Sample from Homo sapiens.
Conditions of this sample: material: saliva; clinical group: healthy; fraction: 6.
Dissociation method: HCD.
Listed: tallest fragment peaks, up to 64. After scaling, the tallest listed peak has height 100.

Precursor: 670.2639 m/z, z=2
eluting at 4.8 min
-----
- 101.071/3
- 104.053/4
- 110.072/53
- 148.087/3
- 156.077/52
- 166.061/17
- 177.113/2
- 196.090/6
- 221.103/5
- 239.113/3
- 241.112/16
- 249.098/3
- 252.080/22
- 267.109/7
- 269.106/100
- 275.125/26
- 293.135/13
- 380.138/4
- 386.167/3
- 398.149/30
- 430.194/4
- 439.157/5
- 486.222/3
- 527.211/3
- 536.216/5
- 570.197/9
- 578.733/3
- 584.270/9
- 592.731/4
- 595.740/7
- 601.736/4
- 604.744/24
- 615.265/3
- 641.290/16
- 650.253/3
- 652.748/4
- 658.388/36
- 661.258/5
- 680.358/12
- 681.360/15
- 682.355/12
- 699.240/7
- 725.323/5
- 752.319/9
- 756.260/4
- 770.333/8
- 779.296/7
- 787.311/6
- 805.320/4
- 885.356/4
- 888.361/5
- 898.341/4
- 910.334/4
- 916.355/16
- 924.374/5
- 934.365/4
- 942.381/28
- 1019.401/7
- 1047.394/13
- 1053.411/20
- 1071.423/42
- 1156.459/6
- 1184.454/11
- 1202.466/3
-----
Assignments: 104.053 (M immonium) | 110.072 (H immonium) | 156.077 (y1) | 239.113 (int HE-28) | 241.112 (a2) | 249.098 (int HE-18) | 267.109 (int HE) | 269.106 (b2) | 275.125 (y2-18) | 293.135 (y2) | 380.138 (b3-18) | 398.149 (b3) | 430.194 (y3) | 439.157 (int HEGD) | 527.211 (y10-18^2) | 536.216 (y10^2) | 570.197 (b5) | 584.270 (y5) | 592.731 (b11^2) | 595.740 (y11-18^2) | 604.744 (y11^2) | 641.290 (y6) | 661.258 (prec-18^2) | 699.240 (b6) | 752.319 (y7-18) | 756.260 (b7) | 770.333 (y7) | 885.356 (y8) | 910.334 (b9) | 924.374 (y9-18) | 942.381 (y9) | 1019.401 (a10) | 1047.394 (b10) | 1053.411 (y10-18) | 1071.423 (y10) | 1156.459 (a11) | 1184.454 (b11)
Best hit: MHEGDEGPGHHH, near certain
PTMs: none; Molecular formula: C54H74N20O19S; Monoisotopic mass: 1338.5160 Da; Mass error: -2.0 ppm; Share of listed intensity explained: 73%; Bonds covered: 10 of 11; Measured neutral mass: 1338.513 Da; Order taken from the database: P8-G9